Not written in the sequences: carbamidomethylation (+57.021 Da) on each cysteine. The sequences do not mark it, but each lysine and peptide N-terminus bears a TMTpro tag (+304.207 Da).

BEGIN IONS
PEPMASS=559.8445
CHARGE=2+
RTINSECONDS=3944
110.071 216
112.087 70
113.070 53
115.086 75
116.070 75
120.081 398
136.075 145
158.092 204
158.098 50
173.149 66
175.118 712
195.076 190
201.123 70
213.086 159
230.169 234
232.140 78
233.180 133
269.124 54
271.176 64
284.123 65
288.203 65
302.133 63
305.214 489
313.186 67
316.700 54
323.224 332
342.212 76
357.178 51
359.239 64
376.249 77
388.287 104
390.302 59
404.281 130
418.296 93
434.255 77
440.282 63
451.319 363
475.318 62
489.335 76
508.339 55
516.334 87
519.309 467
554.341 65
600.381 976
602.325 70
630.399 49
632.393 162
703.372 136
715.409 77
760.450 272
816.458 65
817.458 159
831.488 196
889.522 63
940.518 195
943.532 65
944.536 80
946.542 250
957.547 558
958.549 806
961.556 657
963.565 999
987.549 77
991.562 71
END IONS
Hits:
1. VDIQALR (near certain, 98%)
Modifications: only the fixed ones
Chemical formula: C43[13C]7H88N12[15N]2O14
Precursor error: -3.2 ppm
Backbone bonds with an ion: 6 of 6
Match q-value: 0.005
Protein: Unconventional myosin-If (MYO1F, O00160)
Species: Homo sapiens
Peak labels:
112.087  immonium R-NH3
158.092  y1-NH3+
175.118  y1+
271.176  y2-NH3+
288.203  y2+
305.214  cleaved tag
313.186  int(IQA)
342.212  y3-NH3+
357.178  int(DIQ)
359.239  y3+
404.281  b1+
519.309  b2+
600.381  y5+
632.393  b3+
715.409  y6+
760.450  b4+
831.488  b5+

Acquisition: The sample derives from Homo sapiens. The peptides come from proteins digested with trypsin. Instrument: Orbitrap Exploris 480 (fragmentation by HCD).